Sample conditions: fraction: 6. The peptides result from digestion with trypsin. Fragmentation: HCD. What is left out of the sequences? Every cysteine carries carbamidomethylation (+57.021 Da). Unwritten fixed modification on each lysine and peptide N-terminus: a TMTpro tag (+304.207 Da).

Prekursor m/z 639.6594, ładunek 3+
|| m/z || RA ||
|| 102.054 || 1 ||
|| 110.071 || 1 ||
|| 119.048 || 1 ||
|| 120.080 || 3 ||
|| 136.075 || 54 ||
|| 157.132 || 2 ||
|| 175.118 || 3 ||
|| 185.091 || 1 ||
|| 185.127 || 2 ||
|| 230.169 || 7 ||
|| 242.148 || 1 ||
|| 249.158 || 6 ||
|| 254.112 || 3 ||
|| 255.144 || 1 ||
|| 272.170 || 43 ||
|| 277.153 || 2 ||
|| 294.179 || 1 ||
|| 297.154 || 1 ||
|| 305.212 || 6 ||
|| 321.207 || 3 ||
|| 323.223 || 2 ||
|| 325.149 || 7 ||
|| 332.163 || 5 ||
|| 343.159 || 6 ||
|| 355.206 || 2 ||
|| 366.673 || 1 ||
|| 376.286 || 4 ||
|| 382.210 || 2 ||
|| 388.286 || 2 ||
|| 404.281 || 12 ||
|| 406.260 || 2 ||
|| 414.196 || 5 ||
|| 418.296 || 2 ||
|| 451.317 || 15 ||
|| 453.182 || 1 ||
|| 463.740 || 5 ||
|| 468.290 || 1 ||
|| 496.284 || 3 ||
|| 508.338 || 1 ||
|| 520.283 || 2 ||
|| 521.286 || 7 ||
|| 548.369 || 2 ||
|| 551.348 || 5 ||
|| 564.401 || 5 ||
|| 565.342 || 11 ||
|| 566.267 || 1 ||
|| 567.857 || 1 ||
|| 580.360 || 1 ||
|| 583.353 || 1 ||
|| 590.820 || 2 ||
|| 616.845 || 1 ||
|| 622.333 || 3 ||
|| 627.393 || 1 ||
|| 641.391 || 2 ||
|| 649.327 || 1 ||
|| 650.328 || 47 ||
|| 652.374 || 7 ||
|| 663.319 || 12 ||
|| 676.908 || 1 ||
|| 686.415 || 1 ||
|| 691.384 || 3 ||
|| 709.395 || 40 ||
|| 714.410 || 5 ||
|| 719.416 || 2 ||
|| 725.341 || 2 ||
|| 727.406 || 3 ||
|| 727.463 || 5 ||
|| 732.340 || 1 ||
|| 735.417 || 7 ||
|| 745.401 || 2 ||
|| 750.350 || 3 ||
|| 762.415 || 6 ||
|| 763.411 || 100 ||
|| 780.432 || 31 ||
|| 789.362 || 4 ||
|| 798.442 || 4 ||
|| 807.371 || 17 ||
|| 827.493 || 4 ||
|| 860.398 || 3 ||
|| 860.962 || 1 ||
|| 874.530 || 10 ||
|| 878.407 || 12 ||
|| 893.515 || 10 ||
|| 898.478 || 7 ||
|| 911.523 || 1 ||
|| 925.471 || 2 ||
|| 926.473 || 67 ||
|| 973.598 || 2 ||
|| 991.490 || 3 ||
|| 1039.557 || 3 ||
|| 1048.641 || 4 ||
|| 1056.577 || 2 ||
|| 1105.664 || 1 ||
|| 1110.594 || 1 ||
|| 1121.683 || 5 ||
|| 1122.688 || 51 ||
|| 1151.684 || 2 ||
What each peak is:
b4: 763.411
b5: 926.473
imm(Y): 136.075
b3: 650.328
y2: 272.170
y7-H3PO4: 709.395
y8-H3PO4: 780.432
y7: 807.371
y8: 878.407
y5: 663.319
y5-H3PO4: 565.342
y9-H3PO4: 893.515
a4: 735.417
y6-H3PO4: 652.374
b2: 521.286
a5: 898.478
internal IY-CO: 249.158
cleaved tag: 305.212
y5^2+: 332.163
y7-H2O: 789.362
b6: 1039.557
y8-H2O: 860.398
y1: 175.118
y9: 991.490
y6: 750.350
a3: 622.333
internal IY: 277.153
y10-H3PO4: 1056.577
internal IA: 185.127
y3-H3PO4: 355.206
b4-H2O: 745.401
b1: 406.260
internal IA-CO: 157.132
internal IAG: 242.148
y4: 566.267
internal SP: 185.091
b7: 1110.594
imm(E): 102.054
y2-NH3: 255.144
y3: 453.182
y6-H2O: 732.340
y4-H3PO4: 468.290
y6-H2O^2+: 366.673
Assignment: TDEIYIAGSPLT(ph)PR - 99%
Elemental formula: C76[13C]7H135N18[15N]2O29P | Calculated mass: 1915.9617 Da | Precursor mass error: -2.8 ppm | Share of listed intensity explained: 70% | Observed mass: 1915.956 Da